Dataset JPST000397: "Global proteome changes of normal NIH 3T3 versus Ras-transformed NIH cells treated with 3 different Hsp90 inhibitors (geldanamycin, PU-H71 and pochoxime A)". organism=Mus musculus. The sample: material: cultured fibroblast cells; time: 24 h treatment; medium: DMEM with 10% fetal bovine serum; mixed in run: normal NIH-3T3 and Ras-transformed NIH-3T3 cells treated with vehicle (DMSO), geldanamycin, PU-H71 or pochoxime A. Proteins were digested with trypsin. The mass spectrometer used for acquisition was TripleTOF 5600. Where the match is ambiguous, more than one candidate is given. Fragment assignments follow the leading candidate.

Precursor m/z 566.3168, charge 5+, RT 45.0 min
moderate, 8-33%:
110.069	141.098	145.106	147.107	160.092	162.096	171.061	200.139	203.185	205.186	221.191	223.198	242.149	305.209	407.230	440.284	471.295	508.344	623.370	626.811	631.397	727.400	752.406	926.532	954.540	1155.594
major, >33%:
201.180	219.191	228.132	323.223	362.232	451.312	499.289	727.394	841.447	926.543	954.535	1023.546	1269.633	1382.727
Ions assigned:
451.31 → y1
508.34 → y2
362.23 → b1
499.29 → b2
727.40 → b4
841.45 → b5
954.54 → b6
1155.59 → b8
1269.63 → b9
1382.73 → b10
1023.55 → b7-H2O
626.81 → b9-NH3²⁺
471.30 → a2
926.53 → a6
200.14 → int. NI-CO
228.13 → int. NI
242.15 → int. IGA
110.07 → H immonium
305.21 → intact tag
Ranked matches:
* (+304.21)-GHLDNISNNLLIGAINIENGK(+304.21), 90%
Modifications: an iTRAQ 8-plex tag on the N-terminus and an iTRAQ 8-plex tag on K21 | Matched intensity: 56% | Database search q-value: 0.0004 | Neutral mass: 2826.548 Da | Order not shown by the fragments: L3-D4, S7-N8, L11-N19